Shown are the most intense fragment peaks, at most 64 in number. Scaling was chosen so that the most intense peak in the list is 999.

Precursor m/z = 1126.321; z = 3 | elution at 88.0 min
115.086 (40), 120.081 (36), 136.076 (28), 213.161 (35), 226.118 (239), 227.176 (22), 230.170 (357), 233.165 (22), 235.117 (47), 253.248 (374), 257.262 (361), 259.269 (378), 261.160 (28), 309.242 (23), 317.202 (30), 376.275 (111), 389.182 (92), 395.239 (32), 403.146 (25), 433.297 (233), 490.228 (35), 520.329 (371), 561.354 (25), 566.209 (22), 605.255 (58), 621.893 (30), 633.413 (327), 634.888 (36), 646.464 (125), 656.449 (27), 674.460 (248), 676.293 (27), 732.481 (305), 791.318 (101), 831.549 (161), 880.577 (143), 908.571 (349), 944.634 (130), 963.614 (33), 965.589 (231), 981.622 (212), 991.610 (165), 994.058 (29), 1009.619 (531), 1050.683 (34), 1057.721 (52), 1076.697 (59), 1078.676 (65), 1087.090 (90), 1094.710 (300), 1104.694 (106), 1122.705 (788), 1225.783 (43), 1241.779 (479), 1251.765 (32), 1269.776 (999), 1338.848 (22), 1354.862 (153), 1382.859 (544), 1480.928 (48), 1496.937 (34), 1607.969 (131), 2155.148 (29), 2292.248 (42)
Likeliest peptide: (tmt)-SK(tmt)PHTLFLPQYTDADFILVVLSGK(tmt)
Conf.: possible, 50%
Other possibilities: (tmt)-SK(tmt)PHTIFLPQYTDADFILVVLSGK(tmt) - possible, 50%
I/L variants: identical fragment masses.
Peak labels for the leading candidate: {"imm(F)": 120.081, "imm(Y)": 136.076, "LV internal": 213.161, "PQ internal": 226.118, "IL internal": 227.176, "whole tag": 230.170, "LF-CO internal": 233.165, "PH internal": 235.117, "LF internal": 261.160, "b1": 317.202, "y1": 376.275, "PQY internal": 389.182, "TDAD internal": 403.146, "y2": 433.297, "PQYT internal": 490.228, "y3": 520.329, "PQYTD internal": 605.255, "y4": 633.413, "a2": 646.464, "b2-H2O": 656.449, "b2": 674.460, "PQYTDA internal": 676.293, "y5": 732.481, "y6": 831.549, "a4": 880.577, "b4": 908.571, "y7": 944.634, "a5": 981.622, "b5-H2O": 991.610, "b13++": 994.058, "b5": 1009.619, "y8": 1057.721, "b15++": 1087.090, "a6": 1094.710, "b6-H2O": 1104.694, "b6": 1122.705, "a7": 1241.779, "b7-H2O": 1251.765, "b7": 1269.776, "a8": 1354.862, "b8": 1382.859, "b10": 1607.969, "b15-H2O": 2155.148}

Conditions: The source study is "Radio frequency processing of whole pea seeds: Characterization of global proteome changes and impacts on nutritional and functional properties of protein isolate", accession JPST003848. Material from Lathyrus oleraceus subsp. oleraceus was analysed. The sample: material: seed protein isolate. Enzyme used for proteolysis: trypsin. Instrument: Q Exactive.